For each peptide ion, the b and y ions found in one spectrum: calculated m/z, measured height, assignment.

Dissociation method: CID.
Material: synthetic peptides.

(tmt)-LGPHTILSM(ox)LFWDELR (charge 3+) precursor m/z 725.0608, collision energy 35
288.203: 11 (y2)
317.697: 11 (b4^2)
343.254: 7 (b1)
359.680: 45 (y5^2)
368.221: 43 (b5^2)
400.276: 9 (b2)
417.246: 13 (y3)
424.763: 36 (b6^2)
433.214: 3 (y6^2)
481.305: 50 (b7^2)
489.756: 4 (y7^2)
497.328: 17 (b3)
524.821: 20 (b8^2)
532.273: 29 (y4)
563.273: 4 (y8^2)
598.339: 65 (b9^2)
606.790: 5 (y9^2)
634.387: 16 (b4)
654.881: 100 (b10^2)
663.332: 6 (y10^2)
718.352: 25 (y5)
728.415: 8 (b11^2)
735.435: 5 (b5)
770.397: 3 (y12^2)
821.455: 19 (b12^2)
838.927: 10 (y13^2)
848.519: 14 (b6)
865.420: 78 (y6)
878.968: 27 (b13^2)
887.453: 3 (y14^2)
915.964: 2 (y15^2)
943.490: 32 (b14^2)
961.603: 16 (b7)
978.504: 31 (y7)
1000.032: 18 (b15^2)
1048.635: 3 (b8)
1125.540: 11 (y8)
1195.671: 2 (b9)
1212.572: 32 (y9)
1308.755: 2 (b10)
1325.656: 16 (y10)
1438.740: 4 (y11)

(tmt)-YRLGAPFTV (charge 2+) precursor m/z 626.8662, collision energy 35
219.134: 9 (y2)
360.224: 3 (b4^2)
393.234: 3 (b1)
395.742: 14 (b5^2)
430.753: 3 (y8^2)
444.269: 21 (b6^2)
463.255: 18 (y4)
517.803: 30 (b7^2)
534.292: 3 (y5)
549.335: 8 (b2)
568.327: 100 (b8^2)
662.419: 3 (b3)
704.398: 3 (y7)
719.440: 6 (b4)
790.477: 36 (b5)
860.499: 6 (y8)
1034.599: 17 (b7)
1135.646: 3 (b8)

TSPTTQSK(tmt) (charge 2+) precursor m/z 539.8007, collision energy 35
376.276: 4 (y1)
387.187: 1 (b4)
445.761: 100 (y6^2)
463.308: 10 (y2)
488.235: 2 (b5)
489.277: 2 (y7^2)
591.366: 6 (y3)
616.294: 4 (b6)
692.414: 3 (y4)
703.326: 2 (b7)
890.514: 2 (y6)

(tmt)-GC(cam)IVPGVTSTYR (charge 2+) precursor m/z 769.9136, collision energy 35
287.192: 5 (b1)
338.182: 2 (y2)
439.230: 1 (y3)
447.222: 25 (b2)
526.262: 3 (y4)
560.306: 50 (b3)
627.310: 5 (y5)
659.375: 89 (b4)
726.378: 2 (y6)
783.400: 4 (y7)
813.449: 7 (b6)
880.452: 100 (y8)
912.517: 13 (b7)
979.521: 27 (y9)
1013.565: 7 (b8)
1092.605: 11 (y10)
1100.597: 2 (b9)
1201.645: 3 (b10)
1252.635: 6 (y11)
1364.708: 4 (b11)